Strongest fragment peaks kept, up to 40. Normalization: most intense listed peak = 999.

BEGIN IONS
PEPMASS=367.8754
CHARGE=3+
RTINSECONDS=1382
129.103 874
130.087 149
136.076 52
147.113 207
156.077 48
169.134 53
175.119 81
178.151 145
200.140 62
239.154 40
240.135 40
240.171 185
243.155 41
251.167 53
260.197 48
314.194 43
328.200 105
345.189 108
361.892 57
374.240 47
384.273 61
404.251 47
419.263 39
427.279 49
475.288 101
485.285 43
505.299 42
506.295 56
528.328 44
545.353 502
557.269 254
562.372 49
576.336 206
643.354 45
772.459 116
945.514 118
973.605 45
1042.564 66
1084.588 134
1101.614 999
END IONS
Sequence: RTSPDTLRR
Reliability: 0.99
Elemental formula: C44H80N18O15
Calculated monoisotopic mass: 1100.6051 Da
Precursor error: -0.6 ppm
Protein match: Serine/arginine-rich splicing factor 2 (SRSF2, Q01130)
Protein's organism: Homo sapiens
Measured neutral mass: 1100.604 Da
Order not fixed by the main ion series: T2-S3, P4-D5, T6-R8
Fragment matches:
* 175.119 = y1
* 314.194 = y2-NH3
* 345.189 = b3
* 427.279 = y3-NH3
* 528.328 = y4-NH3
* 545.353 = y4
* 557.269 = b5
* 643.354 = y5-NH3
* 945.514 = y8
* 1101.614 = prec

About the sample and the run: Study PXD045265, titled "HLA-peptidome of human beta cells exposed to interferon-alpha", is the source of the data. Species sampled: Homo sapiens. Conditions of this sample: strain: ECN90 beta-cell line; material: pancreatic beta cells; treatment: interferon-alpha; fraction: odd HPLC fractions pool. Protease treatment was omitted before the peptides were measured. The instrument was Q Exactive HF.